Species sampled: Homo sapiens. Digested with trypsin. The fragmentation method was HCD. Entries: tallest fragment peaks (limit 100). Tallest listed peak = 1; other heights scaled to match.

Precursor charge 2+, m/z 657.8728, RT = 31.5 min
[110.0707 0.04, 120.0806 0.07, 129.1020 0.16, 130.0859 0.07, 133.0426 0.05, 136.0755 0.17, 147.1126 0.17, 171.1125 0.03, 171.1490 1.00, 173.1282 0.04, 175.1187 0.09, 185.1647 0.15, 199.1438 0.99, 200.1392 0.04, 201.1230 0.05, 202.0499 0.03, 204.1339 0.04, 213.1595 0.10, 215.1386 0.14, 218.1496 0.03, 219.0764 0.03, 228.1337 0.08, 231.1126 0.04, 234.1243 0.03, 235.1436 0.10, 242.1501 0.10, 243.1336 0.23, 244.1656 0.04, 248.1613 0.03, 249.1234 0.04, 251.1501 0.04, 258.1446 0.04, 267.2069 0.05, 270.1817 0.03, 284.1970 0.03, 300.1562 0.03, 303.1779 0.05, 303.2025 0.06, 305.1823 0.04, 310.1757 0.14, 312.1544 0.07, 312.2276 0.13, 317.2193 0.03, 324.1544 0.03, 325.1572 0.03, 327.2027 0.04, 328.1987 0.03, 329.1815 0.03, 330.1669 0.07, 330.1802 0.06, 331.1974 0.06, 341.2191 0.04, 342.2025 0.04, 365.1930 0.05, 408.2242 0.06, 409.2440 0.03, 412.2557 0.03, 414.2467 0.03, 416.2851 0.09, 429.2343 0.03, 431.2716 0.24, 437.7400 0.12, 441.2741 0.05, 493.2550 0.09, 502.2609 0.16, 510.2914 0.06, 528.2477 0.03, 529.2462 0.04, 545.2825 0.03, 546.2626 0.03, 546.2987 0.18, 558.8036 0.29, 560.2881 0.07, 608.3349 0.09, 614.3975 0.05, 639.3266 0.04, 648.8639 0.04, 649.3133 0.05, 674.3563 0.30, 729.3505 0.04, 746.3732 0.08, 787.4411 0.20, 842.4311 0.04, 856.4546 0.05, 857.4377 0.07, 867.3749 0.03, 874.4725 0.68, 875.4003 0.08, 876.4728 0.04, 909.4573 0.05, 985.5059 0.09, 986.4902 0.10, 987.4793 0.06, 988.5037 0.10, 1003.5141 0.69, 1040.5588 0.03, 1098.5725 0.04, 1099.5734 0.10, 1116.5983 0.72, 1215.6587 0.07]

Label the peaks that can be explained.
171.1490 a2; 199.1438 b2; 1116.5983 y9; 1003.5141 y8; 874.4725 y7; 674.3563 y5; 558.8036 y9++; 431.2716 y3; 243.1336 internal-IE; 787.4411 y6; 546.2987 y4; 147.1126 y1; 129.1020 y1-H2O; 502.2609 y8++; 185.1647 internal-VI-CO; 215.1386 internal-IE-CO; 312.2276 b3; 437.7400 y7++; 1099.5734 y9-NH3; 986.4902 y8-NH3; 242.1501 internal-LQ; 213.1595 internal-VI; 493.2550 y8-H2O++; 985.5059 y8-H2O; 608.3349 y10++; 130.0859 y1-NH3; 312.1544 internal-IES-H2O; 1215.6587 y10; 330.1669 internal-IES; 857.4377 y7-NH3; 510.2914 b5-H2O; 201.1230 internal-SL; 441.2741 b4; 856.4546 y7-H2O; 342.2025 internal-VIE; 258.1446 y2-NH3; 173.1282 internal-SL-CO; 648.8639 precursor-H2O++; 528.2477 internal-QDRQ; 414.2467 y3-NH3; 329.1815 internal-SLQ; 429.2343 internal-VIES

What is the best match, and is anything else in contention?
* VVIESLQDRQK [99%]